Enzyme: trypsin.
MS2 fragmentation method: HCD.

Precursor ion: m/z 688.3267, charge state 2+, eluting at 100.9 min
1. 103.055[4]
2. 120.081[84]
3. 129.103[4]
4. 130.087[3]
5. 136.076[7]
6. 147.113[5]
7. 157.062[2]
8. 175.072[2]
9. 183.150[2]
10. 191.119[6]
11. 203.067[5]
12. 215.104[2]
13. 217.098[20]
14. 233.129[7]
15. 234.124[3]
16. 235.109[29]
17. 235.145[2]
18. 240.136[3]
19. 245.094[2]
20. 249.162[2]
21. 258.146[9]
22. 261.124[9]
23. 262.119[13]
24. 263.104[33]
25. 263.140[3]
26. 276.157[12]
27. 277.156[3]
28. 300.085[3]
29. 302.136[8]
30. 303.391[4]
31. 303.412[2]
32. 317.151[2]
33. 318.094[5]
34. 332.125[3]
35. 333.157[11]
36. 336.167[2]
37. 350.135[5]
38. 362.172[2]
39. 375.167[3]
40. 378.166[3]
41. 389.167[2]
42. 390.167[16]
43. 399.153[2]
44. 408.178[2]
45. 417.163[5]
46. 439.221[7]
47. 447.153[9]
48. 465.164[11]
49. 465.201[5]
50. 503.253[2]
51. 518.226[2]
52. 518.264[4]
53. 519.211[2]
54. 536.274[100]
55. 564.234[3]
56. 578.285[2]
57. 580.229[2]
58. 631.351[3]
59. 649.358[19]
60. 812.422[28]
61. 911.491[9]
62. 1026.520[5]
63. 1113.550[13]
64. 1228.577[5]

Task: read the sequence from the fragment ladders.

A neutral mass of 1374.639 Da follows from the precursor at m/z 688.3267 with charge 2+.

With water plus a proton (19.018) as the starting point, the y ladder from the C-terminus reads:
y1 147.113: +128.095 = K
y2 276.157: +129.044 = E
y3 439.221: +163.064 = Y
y4 536.274: +97.053 = P
y5 649.358: +113.084 = L/I
y6 812.422: +163.064 = Y
y7 911.491: +99.069 = V
y8 1026.520: +115.029 = D
y9 1113.550: +87.030 = S
y10 1228.577: +115.027 = D
Spacing between the final y ion and MH+: 147.07 = F

Take a proton (1.007) as the start and read the b series from the N-terminus:
b2 263.104: +262.097 = maybe D + F, or M + M; order not shown
b3 350.135: +87.031 = S
b4 465.164: +115.029 = D
b5 564.234: +99.070 = V

Peptide: FDSDVYLPYEK | calculated mass: 1374.634 Da. Telling L from I takes more than these masses.

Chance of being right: 99%
Labelled peaks: {"536.27": "y_4", "120.08": "Imm-F", "263.10": "b_2", "235.11": "a_2", "812.42": "y_6", "649.36": "y_5", "390.17": "internal-PYE", "1113.55": "y_9", "276.16": "y_2", "465.16": "b_4", "447.15": "b_4-H2O", "911.49": "y_7", "261.12": "internal-PY", "258.15": "y_2-H2O", "302.14": "internal-SDV", "136.08": "Imm-Y", "233.13": "internal-PY-CO", "439.22": "y_3", "1026.52": "y_8", "203.07": "internal-DS", "318.09": "internal-DSD", "1228.58": "y_10", "147.11": "y_1", "350.14": "b_3", "465.20": "internal-SDVY", "417.16": "internal-DSDV", "129.10": "y_1-H2O", "518.26": "y_4-H2O", "378.17": "internal-DVY", "130.09": "y_1-NH3", "277.16": "internal-YL", "300.09": "internal-DSD-H2O", "263.14": "internal-VY", "631.35": "y_5-H2O", "332.13": "b_3-H2O", "564.23": "b_5", "503.25": "internal-LPYE", "249.16": "internal-YL-CO", "235.15": "internal-VY-CO", "175.07": "internal-DS-CO", "215.10": "internal-DV", "245.09": "b_2-H2O"}